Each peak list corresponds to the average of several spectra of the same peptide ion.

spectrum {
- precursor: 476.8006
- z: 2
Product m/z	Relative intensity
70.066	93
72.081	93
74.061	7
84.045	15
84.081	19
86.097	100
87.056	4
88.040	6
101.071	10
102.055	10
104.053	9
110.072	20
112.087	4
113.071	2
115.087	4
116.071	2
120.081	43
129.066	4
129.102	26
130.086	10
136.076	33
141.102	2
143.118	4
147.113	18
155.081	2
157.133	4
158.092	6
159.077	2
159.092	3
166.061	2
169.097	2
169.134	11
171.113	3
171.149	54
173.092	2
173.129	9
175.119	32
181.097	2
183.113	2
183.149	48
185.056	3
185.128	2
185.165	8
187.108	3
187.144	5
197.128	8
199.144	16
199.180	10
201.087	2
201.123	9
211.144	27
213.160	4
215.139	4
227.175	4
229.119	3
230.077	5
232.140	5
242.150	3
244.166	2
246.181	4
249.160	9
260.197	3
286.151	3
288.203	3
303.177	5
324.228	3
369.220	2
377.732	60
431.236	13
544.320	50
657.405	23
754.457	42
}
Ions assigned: 175.12 = y1 +R, 303.18 = y2 +Q, 431.24 = y3 +Q, 544.32 = y4 +L, 657.41 = y5 +L, 754.46 = y6 +P, 377.73 = y6++, 199.14 = b2 +VV, 158.09 = y1-NH3, 286.15 = y2-NH3, 369.22 = y6-NH3++, 171.15 = a2, 169.13 = internal VP-CO, 183.15 = internal PL-CO, 197.13 = internal VP, 199.18 = internal LL-CO, 211.14 = internal PL, 227.18 = internal LL, 242.15 = internal LQ, 324.23 = internal PLL, 70.07 = imm. P, 72.08 = imm. V, 84.05 = imm. Q-NH3, 86.10 = imm. L/I, 101.07 = imm. Q, 112.09 = imm. R-NH3
Ranked matches: {"VVPLLQQR": "99%"}
Modifications: none; Chemical formula: C43H77N13O11; Calculated monoisotopic mass: 951.5866 Da; Bond coverage: 6 of 7; Source protein: tRNA(Ile)-lysidine synthase (tilS, P52097); Protein's organism: Escherichia coli

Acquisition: Species: Escherichia coli. Acquired with HCD fragmentation.